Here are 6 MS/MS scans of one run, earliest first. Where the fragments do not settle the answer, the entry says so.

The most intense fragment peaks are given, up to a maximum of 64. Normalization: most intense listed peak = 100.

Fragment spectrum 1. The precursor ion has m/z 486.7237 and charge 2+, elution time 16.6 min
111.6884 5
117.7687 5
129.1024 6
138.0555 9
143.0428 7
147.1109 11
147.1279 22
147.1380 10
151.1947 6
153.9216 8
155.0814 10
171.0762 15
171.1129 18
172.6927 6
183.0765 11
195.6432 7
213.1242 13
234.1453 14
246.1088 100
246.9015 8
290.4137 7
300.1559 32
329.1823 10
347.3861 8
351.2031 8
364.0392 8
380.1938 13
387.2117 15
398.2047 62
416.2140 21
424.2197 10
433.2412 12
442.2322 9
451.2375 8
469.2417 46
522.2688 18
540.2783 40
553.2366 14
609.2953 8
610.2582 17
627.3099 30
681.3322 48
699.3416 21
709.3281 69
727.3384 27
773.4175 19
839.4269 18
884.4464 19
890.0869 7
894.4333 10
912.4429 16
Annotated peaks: no assignments
Best match: no confident match
Measured neutral mass: 971.433 Da

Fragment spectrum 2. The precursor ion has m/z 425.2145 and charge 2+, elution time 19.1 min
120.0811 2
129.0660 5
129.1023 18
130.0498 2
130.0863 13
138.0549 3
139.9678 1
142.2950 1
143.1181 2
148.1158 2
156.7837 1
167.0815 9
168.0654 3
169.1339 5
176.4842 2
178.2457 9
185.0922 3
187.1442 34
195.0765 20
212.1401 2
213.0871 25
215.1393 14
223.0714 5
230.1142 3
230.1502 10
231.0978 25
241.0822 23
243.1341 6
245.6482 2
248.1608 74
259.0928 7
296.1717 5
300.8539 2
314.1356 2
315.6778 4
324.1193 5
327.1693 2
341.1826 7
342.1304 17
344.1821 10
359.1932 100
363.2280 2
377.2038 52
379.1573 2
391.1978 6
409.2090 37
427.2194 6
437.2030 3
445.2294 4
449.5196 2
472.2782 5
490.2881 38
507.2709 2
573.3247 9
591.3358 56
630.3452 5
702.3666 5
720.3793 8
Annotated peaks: [(248.1608, "y2"), (377.2038, "y3"), (490.2881, "y4"), (245.6482, "y4 2+"), (591.3358, "y5"), (296.1717, "y5 2+"), (720.3793, "y6"), (259.0928, "b2"), (129.1023, "y1-H2O"), (130.0863, "y1-NH3"), (230.1502, "y2-H2O"), (359.1932, "y3-H2O"), (472.2782, "y4-H2O"), (573.3247, "y5-H2O"), (702.3666, "y6-H2O"), (241.0822, "b2-H2O"), (342.1304, "b3-H2O"), (231.0978, "a2"), (187.1442, "int(TI-CO)"), (215.1393, "int(TI)"), (243.1341, "int(IE)"), (344.1821, "int(ETI)"), (445.2294, "int(TIET)")]
Best match: EETIETK, 0.90
Bond coverage: 5 of 6
Measured neutral mass: 848.414 Da

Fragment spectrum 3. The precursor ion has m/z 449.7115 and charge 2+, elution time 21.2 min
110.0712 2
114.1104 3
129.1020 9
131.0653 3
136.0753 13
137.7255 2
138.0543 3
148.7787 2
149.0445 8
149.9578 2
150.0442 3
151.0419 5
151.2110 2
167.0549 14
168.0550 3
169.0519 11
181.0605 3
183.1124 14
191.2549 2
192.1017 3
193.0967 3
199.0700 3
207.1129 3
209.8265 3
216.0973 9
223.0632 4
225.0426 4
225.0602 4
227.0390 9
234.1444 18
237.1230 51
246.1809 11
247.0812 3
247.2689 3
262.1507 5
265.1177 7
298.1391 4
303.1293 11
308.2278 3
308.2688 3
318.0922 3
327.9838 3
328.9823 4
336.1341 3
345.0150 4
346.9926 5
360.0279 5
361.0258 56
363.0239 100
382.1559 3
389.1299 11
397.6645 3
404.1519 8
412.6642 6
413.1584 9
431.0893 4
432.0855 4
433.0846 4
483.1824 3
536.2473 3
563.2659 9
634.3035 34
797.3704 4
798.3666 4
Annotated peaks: [(246.1809, "y2"), (563.2659, "y5"), (634.3035, "y6"), (797.3704, "y7"), (265.1177, "b2"), (129.1020, "y1-H2O"), (237.1230, "a2"), (318.0922, "int(SDD)"), (389.1299, "int(ASDD)"), (136.0753, "immonium Y")]
Best match: TYASDDVK, 0.55
Measured neutral mass: 897.408 Da

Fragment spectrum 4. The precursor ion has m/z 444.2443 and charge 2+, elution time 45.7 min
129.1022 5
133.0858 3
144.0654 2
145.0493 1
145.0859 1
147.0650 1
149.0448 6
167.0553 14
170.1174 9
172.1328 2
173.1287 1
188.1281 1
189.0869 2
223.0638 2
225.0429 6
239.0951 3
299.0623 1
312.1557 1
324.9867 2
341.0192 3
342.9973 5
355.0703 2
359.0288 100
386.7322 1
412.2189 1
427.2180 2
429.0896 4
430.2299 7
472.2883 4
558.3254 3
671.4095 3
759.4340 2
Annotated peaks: [(430.2299, "y4"), (558.3254, "y5"), (671.4095, "y6"), (386.7322, "y7 2+"), (129.1022, "y1-H2O"), (412.2189, "y4-H2O"), (312.1557, "b3-H2O"), (189.0869, "a2")]
Best match: DTLKPGEK, 0.90
Bond coverage: 4 of 7
Measured neutral mass: 886.474 Da

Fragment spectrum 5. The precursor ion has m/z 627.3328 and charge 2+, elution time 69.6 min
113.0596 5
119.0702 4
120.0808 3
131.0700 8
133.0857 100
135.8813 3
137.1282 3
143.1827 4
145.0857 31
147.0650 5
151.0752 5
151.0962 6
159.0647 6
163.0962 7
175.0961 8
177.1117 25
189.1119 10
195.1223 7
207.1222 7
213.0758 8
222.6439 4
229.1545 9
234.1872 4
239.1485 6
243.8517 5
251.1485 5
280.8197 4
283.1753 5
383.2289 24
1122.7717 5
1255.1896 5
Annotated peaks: no assignments
Best match: unidentified
Measured neutral mass: 1252.651 Da

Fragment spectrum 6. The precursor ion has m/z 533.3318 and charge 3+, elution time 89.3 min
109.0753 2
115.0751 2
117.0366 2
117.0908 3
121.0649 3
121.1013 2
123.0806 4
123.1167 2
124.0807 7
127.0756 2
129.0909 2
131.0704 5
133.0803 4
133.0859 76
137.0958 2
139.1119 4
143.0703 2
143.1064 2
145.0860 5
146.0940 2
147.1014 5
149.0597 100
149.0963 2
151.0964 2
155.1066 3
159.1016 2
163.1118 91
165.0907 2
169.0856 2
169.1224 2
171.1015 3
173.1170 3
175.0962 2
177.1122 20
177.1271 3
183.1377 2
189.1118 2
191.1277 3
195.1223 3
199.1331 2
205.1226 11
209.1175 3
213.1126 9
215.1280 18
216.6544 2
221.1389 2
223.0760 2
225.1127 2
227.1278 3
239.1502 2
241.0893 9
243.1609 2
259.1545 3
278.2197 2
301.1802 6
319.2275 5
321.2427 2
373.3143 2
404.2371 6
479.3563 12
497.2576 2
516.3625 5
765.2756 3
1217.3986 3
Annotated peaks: no assignments
Best match: no peptide assigned
Measured neutral mass: 1596.974 Da

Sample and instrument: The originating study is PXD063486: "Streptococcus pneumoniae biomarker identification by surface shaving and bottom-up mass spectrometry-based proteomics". Material from Streptococcus pneumoniae was analysed. Surface proteomics of 11 genetically diverse clinical Streptococcus pneumoniae strains, selected by pan-genome analysis, to find species-specific protein and peptide biomarkers for diagnostics and treatment targets. Each strain was surface-shaved with trypsin in three biological replicates and analysed by label-free LC-MS/MS. The sample: strain: CCUG 17113; material: intact cells (surface-shaved peptides); medium: Columbia agar with 5% horse blood; time: 18 h (stationary phase); extract: trypsin surface shaving; method: Orbitrap Fusion Lumos, DDA. The proteins underwent trypsin digestion.